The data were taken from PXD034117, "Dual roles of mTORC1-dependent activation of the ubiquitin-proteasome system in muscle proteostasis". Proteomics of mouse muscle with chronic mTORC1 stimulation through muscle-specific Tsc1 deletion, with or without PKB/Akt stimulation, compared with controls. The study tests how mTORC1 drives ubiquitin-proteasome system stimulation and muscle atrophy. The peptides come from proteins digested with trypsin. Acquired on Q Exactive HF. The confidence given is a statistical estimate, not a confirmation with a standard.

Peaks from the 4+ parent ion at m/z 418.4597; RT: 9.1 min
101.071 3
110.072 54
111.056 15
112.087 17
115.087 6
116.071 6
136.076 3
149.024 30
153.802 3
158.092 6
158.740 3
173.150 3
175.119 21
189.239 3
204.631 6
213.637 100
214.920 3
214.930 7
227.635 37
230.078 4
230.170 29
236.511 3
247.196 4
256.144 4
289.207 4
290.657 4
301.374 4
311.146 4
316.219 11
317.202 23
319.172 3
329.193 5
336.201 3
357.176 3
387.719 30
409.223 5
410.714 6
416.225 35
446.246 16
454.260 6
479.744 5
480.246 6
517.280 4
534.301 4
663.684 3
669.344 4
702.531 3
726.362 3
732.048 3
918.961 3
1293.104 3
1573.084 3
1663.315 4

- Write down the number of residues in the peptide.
  14 residues.

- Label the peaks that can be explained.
  175.12 (y1 +R), 319.17 (y3 +GS), 416.23 (y4 +P), 479.74 (y9++), 317.20 (b1 +(+229.16)-S), 454.26 (b2 +H), 227.64 (b2++), 256.14 (b3++ +G), 357.18 (b5++ +SD), 158.09 (y1-NH3), 669.34 (y6-NH3), 726.36 (y7-NH3), 290.66 (b4-H2O++), 289.21 (a1), 110.07 (immonium H), 112.09 (immonium R-NH3), 230.17 (cleaved tag)

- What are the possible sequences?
  (+229.16)-SHGSDNTGNRPGSR - almost certain

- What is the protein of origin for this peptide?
  Papilin (Papln, Q9EPX2), residues 680 to 693.

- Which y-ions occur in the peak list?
  y1, y3, y4 and y9.

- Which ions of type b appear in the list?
  b1, b2, b3 and b5.